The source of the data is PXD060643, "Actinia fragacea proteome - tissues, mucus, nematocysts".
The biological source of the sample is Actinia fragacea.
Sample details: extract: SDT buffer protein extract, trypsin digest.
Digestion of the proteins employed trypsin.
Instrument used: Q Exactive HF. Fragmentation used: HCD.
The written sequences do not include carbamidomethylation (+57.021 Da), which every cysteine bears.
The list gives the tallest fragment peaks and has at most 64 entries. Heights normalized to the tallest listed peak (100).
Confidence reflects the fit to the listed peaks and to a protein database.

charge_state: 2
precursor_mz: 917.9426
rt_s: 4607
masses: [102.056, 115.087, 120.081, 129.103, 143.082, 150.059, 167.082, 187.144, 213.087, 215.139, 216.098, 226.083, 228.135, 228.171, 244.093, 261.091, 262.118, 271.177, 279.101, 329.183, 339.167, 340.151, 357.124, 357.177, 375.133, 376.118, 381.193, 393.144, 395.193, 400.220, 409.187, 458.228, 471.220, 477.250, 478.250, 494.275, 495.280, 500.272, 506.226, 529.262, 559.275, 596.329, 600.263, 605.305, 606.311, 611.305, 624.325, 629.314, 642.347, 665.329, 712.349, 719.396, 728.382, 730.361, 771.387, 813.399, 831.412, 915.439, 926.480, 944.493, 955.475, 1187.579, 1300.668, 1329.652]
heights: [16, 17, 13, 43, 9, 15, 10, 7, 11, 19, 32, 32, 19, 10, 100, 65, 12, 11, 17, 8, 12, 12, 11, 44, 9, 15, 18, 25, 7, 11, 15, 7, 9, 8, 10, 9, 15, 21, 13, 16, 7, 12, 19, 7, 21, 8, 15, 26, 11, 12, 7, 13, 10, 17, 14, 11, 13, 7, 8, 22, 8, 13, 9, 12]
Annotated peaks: y1 (150.059) | y2 (279.101) | y3 (393.144) | y4 (506.226) | b1 (143.082) | b2 (271.177) | b3 (400.220) | b4 (529.262) | b5 (642.347) | b6 (771.387) | b11 (1329.652) | b11++ (665.329) | y2-H2O (261.091) | y3-H2O (375.133) | y3-NH3 (376.118) | b8-H2O (955.475) | a1 (115.087) | internal-TLN (329.183) | internal-LNE-H2O (339.167) | internal-LNE (357.177) | internal-TLNE (458.228) | internal-NELN (471.220) | internal-KEEL (500.272) | E immonium (102.056)
Matches:
* (+43.01)-VKEELETTLNELNEM	probable, 90%
Modified residues: carbamylation on the N-terminus; Chemical formula: C76H127N19O31S; Explained intensity: 38%; Backbone bonds with an ion: 10 of 14; From protein: Tropomyosin-like (LOC116303629, A0A6P8IPS3); Protein positions: 228-242; Precursor neutral mass: 1833.871 Da; Order taken from the database: T7-E11